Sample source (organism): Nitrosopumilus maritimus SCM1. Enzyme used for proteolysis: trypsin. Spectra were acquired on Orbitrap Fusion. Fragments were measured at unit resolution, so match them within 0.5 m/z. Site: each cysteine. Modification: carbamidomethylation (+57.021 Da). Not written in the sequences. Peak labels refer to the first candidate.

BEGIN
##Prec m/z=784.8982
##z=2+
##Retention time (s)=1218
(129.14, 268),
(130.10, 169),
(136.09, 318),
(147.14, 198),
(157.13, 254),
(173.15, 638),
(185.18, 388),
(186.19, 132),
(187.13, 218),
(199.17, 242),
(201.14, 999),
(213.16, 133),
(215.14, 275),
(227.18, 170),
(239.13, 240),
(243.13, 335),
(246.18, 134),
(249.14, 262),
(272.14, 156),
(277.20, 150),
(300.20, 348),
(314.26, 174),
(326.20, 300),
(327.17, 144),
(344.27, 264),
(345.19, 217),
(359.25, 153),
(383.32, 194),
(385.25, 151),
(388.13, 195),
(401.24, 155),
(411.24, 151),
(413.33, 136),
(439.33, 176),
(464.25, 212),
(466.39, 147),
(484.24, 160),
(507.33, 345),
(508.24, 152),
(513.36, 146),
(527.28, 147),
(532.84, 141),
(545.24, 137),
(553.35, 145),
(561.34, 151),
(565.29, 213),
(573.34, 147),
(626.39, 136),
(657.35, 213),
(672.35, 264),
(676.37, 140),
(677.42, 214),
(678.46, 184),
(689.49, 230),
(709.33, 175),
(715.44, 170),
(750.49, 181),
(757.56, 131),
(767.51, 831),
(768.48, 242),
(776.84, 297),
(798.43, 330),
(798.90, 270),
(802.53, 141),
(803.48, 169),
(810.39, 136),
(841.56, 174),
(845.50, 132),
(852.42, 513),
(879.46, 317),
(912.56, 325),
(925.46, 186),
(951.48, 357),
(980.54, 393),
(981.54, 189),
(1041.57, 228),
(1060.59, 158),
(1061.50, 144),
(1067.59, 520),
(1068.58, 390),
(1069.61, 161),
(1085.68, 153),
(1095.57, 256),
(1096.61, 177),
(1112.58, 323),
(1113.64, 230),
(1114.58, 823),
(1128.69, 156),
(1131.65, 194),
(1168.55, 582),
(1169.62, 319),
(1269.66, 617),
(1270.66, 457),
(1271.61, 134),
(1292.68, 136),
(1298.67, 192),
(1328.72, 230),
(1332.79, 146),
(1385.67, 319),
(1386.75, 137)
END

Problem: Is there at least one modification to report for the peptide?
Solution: None.

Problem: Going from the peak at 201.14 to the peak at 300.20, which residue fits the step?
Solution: The gap is 99.06, which matches valine (V), residue mass 99.07.

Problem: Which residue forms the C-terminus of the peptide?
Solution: K, lysine.

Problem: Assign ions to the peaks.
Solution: y(1) = 147.14, y(2) = 246.18, y(4) = 507.33, y(6) = 677.42, y(8) = 879.46, y(9) = 980.54, y(10) = 1067.59, y(11) = 1168.55, y(12) = 1269.66, b(2) = 201.14, b(3) = 300.20, b(4) = 401.24, y(1)-H2O = 129.14, b(4)-H2O = 383.32, b(5)-H2O = 484.24, b(7)-H2O = 672.35, a(2) = 173.15, a(6) = 561.34, y(4) iso1 = 508.24, y(9) iso1 = 981.54, y(10) iso1 = 1068.58, y(11) iso1 = 1169.62, y(12) iso1 = 1270.66

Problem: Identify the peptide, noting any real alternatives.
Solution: SLVTTSTSDGICTVK, firm

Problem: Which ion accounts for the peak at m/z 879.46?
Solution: The annotation at m/z 879.46 is y(8), which stands for the last 8 residues (SDGICTVK), charge 1+.

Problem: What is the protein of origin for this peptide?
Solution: Enoyl-CoA hydratase/isomerase (Nmar_1308, A9A2G5), residues 2 to 16.

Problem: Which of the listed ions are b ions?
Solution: b2, b3 and b4.